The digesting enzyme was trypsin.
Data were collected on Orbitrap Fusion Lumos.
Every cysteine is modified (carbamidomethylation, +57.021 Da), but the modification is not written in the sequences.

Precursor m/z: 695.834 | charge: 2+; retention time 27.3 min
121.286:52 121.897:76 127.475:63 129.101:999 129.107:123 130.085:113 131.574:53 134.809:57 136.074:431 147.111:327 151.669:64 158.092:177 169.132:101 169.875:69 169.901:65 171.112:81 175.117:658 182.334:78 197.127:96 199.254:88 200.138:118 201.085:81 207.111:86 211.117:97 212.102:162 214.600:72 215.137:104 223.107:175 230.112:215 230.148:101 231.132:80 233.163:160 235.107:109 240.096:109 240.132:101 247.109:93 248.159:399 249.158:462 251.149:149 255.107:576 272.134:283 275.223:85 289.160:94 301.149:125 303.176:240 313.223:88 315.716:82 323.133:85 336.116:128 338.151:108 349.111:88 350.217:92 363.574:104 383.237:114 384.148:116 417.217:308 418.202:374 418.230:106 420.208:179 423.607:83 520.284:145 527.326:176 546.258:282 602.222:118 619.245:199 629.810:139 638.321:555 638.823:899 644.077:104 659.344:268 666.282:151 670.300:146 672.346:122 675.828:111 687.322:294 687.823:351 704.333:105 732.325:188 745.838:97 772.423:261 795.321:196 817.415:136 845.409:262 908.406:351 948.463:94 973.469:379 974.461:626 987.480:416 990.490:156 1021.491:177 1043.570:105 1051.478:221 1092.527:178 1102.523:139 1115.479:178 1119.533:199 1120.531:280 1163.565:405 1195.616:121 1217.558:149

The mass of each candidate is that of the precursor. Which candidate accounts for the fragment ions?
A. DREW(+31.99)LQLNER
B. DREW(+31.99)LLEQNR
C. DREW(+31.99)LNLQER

DREW(+31.99)LLEQNR, listed as B. Matches (b and y ions) = 11 for A, 14 for B and 9 for C.

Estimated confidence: 90%
Labelled peaks: 175.117: y1, 974.461: b7, 255.107: b2-17, 638.321: y9^2+, 973.469: y7-17, 687.823: p-17^2+ 13C, 417.217: y3, 687.322: p-17^2+, 272.134: b2, 546.258: y4, 659.344: y5, 845.409: b6, 772.423: y6, 1119.533: y8, 619.245: b4, 732.325: b5, 158.092: y1-17, 990.490: y7, 629.810: y9-17^2+, 817.415: a6, 602.222: b4-17, 384.148: b3-17, 704.333: a5, 289.160: y2